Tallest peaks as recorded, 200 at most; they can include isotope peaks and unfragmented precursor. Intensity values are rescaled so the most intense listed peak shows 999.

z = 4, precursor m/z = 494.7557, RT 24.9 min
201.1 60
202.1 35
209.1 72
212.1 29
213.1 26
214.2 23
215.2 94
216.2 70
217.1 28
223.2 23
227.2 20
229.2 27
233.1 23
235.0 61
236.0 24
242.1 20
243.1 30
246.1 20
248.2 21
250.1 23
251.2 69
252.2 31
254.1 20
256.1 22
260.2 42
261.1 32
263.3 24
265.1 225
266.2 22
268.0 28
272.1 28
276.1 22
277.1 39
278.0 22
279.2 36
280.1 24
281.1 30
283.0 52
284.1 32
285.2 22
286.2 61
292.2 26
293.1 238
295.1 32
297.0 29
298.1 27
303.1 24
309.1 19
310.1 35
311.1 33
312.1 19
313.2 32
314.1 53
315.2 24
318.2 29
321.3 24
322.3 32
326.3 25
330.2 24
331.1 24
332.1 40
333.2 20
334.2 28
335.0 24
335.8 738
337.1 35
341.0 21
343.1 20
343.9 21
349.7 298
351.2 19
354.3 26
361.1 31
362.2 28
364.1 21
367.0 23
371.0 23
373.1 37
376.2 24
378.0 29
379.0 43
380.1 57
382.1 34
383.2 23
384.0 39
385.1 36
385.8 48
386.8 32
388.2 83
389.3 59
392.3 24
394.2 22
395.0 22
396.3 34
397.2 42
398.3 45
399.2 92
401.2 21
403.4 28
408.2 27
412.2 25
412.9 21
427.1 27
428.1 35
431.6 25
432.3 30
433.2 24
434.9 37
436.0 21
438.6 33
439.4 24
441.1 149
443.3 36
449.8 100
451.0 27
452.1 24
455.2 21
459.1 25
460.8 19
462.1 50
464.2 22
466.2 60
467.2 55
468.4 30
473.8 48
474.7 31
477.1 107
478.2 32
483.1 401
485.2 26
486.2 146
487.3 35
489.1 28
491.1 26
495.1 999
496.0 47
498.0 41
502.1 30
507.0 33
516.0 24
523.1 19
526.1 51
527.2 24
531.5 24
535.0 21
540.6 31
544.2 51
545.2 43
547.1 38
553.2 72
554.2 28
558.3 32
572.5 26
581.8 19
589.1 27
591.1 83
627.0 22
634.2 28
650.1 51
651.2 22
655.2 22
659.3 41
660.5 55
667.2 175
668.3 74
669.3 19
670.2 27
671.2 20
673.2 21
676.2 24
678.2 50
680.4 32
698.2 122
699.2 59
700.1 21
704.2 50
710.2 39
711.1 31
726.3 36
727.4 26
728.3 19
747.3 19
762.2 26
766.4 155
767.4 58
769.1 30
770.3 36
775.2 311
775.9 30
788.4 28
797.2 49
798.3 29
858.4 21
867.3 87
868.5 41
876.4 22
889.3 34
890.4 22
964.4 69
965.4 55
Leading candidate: not identified
Observed mass: 1974.994 Da

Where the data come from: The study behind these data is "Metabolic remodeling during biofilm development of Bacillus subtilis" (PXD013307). Material from Bacillus subtilis subsp. subtilis NCIB 3610 = ATCC 6051 = DSM 10 was analysed. Experimental condition: strain: NCIB 3610; material: pellicle biofilm cells; time: 32 h. enzyme=trypsin. Fragmentation type: HCD. Fragment tolerance: 0.5 m/z.